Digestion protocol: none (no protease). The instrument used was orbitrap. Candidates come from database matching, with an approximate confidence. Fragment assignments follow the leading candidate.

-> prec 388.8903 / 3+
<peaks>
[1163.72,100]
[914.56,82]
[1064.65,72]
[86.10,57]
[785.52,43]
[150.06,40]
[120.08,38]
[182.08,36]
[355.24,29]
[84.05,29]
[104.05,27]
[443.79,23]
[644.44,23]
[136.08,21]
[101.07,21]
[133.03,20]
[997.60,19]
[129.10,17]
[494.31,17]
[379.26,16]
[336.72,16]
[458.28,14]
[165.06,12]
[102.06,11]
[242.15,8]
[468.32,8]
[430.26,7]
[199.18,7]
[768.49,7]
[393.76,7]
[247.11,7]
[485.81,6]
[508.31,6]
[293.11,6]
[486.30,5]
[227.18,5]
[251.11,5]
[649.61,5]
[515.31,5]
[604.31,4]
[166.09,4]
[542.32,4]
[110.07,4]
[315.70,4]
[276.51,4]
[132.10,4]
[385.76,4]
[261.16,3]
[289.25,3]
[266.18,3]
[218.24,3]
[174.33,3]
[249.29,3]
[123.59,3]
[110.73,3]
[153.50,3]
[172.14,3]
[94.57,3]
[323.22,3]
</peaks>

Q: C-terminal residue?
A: It is methionine (M).

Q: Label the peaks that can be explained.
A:
84.05,E-H2O immonium
86.10,L/I immonium
102.06,E immonium
104.05,M immonium
120.08,F immonium
150.06,y1
251.11,y2
336.72,b5^2
508.31,b8^2
542.32,b4-NH3
768.49,b6-NH3
785.52,b6
914.56,b7
997.60,b8-H2O

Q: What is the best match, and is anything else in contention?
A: RRVFIIETM
Confidence: 0.99

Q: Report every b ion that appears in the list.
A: b5, b6, b7 and b8.

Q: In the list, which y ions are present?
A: y1 and y2.

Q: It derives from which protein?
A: ATP-dependent 6-phosphofructokinase, muscle type (PFKM, P08237), residues 565 to 573; the same sequence is also encoded elsewhere (other genes: 1).